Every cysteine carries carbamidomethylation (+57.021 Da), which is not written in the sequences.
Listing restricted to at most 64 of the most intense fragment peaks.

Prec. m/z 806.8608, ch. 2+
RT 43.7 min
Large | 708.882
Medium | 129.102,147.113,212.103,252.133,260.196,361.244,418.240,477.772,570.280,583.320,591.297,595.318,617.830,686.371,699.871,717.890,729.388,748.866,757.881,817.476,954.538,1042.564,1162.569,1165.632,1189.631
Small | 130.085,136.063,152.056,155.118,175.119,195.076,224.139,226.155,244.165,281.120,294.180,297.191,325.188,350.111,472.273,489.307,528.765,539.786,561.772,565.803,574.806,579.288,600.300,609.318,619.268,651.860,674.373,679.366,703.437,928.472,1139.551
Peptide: S(+79.97)LS(+79.97)PNHNTLQTLK
Confidence in the match: 0.99
Modified residues: phosphorylation on S1 and phosphorylation on S3; Chemical formula: C62H107N19O27P2; Calculated monoisotopic mass: 1611.7059 Da; Bond coverage: 8 of 12; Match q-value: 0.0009; Species: Homo sapiens; Precursor neutral mass: 1611.707 Da; Residues whose order the peaks leave open: S1-S3, P4-N5, T8-L9
Peak identities: [(147.113, "y1"), (260.196, "y2"), (361.244, "y3"), (489.307, "y4"), (703.437, "y6"), (817.476, "y7"), (954.538, "y8"), (477.772, "y8²⁺"), (1165.632, "y10"), (583.320, "y10²⁺"), (129.102, "y1-H2O"), (130.085, "y1-NH3"), (472.273, "y4-NH3"), (574.806, "y10-NH3²⁺"), (617.830, "y11-H3PO4²⁺"), (674.373, "y12-H3PO4²⁺"), (350.111, "b3-H3PO4")]

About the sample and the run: The sample was sourced from Homo sapiens. Conditions of this sample: material: cancer cell line. Protein cleavage by trypsin. The mass spectrometer was Q Exactive Plus.